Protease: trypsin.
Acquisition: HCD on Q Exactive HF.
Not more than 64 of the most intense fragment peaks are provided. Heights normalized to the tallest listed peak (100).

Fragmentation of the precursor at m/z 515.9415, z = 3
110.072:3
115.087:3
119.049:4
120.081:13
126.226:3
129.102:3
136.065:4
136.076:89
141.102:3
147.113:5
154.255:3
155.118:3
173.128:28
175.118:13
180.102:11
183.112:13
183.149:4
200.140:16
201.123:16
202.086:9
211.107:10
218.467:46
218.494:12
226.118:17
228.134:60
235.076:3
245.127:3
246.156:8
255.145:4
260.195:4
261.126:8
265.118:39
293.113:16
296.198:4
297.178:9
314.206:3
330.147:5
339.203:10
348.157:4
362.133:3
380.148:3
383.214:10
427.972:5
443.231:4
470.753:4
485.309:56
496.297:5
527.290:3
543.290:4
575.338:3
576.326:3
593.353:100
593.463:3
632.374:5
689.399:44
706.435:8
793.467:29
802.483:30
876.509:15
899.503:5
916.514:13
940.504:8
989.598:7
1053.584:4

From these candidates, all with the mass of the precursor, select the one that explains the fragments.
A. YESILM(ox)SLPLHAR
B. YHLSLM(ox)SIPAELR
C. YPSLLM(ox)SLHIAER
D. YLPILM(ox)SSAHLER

A fits best. Per candidate, the matched b and y ions number 14 for A, 1 for B, 4 for C and 1 for D.

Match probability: 99%
Fragment assignments: y5 = 593.353, immonium Y = 136.076, y6-NH3 = 689.399, a2 = 265.118, y7 = 793.467, internal-SI-CO = 173.128, internal-SI = 201.123, b2 = 293.113, y8-CH4SO = 876.509, y1 = 175.118, internal-SI-H2O = 183.112, y3 = 383.214, y5 2+ = 297.178, y8 = 940.504, y2 = 246.156, internal-LM(ox) = 261.126, y6 = 706.435, internal-LM(ox)S-H2O = 330.147, y4 = 496.297, internal-LM(ox)S = 348.157, y8 2+ = 470.753, y9 = 1053.584, internal-SIL-H2O = 296.198, y9 2+ = 527.290, y5-NH3 = 576.326, internal-M(ox)S = 235.076, immonium H = 110.072, internal-SIL = 314.206, b3-H2O = 362.133, b3 = 380.148